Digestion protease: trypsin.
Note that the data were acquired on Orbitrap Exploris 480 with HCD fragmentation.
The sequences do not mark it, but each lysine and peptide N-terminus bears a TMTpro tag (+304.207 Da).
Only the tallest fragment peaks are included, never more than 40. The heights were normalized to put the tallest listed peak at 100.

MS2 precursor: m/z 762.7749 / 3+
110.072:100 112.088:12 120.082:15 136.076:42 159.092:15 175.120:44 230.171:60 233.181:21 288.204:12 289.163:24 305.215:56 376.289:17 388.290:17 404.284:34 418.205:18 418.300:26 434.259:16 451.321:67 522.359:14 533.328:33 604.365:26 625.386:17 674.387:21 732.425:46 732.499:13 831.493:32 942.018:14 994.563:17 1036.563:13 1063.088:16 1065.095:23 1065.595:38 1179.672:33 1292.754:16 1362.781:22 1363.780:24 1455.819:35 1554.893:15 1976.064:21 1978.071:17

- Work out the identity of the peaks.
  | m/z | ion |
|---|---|
| 175.120 | y1+ |
| 289.163 | y3+ |
| 418.205 | y4+ |
| 1179.672 | y8+ |
| 1292.754 | y9+ |
| 1455.819 | y10+ |
| 1554.893 | y11+ |
| 942.018 | y14++ |
| 404.284 | b1+ |
| 533.328 | b2+ |
| 604.365 | b3+ |
| 732.425 | b4+ |
| 831.493 | b5+ |
| 994.563 | b6+ |
| 376.289 | a1+ |
| 112.088 | imm(R-NH3) |
| 136.076 | imm(Y) |
| 305.215 | intact tag |

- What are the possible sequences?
  VEAQVYILSKEEGGR (0.99)